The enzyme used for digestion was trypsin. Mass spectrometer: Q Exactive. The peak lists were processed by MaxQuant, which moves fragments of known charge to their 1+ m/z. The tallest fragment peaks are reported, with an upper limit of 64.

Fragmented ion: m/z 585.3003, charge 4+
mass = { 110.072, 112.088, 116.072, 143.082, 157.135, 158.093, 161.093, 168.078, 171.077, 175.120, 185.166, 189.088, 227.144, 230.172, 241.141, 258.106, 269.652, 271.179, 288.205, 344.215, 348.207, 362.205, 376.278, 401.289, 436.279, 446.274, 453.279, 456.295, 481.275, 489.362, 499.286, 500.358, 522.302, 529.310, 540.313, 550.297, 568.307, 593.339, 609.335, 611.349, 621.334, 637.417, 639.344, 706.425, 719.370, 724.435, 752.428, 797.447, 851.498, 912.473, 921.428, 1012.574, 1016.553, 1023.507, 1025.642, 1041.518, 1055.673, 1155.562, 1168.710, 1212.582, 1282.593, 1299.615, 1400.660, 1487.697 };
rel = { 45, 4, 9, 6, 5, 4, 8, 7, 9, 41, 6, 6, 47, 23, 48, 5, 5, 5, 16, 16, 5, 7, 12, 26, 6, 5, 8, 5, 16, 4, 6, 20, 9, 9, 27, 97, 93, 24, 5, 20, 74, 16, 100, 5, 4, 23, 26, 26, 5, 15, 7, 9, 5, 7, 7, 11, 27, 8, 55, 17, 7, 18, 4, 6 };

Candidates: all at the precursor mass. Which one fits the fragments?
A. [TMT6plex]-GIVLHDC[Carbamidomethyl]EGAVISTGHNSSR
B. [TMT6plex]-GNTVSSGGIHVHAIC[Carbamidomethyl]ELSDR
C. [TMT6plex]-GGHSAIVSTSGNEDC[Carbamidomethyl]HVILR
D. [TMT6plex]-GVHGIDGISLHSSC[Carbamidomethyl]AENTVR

C, i.e. [TMT6plex]-GGHSAIVSTSGNEDC[Carbamidomethyl]HVILR. Matching b and y ions: 1 for A, 1 for B, 20 for C and 1 for D.

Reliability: 0.99
Peak identities: b5 (639.344); b4-H2O (550.297); b4 (568.307); b5-H2O (621.334); b3^2 (241.141); immonium H (110.072); y1 (175.120); a4 (540.313); y6 (797.447); b6 (752.428); y3 (401.289); tag ion (230.172); a6 (724.435); a5 (611.349); y4 (500.358); y11 (1299.615); y10 (1212.582); b2 (344.215); y2 (288.205); y5 (637.417); b3 (481.275); y7 (912.473); y8 (1041.518); internal ST-H2O (171.077); y9 (1155.562); a3 (453.279); internal ST-CO (161.093); y8-H2O (1023.507); y11-NH3 (1282.593); y13 (1487.697); internal ST (189.088); y2-NH3 (271.179); b7 (851.498); y1-NH3 (158.093); immonium R-NH3 (112.088); y12 (1400.660)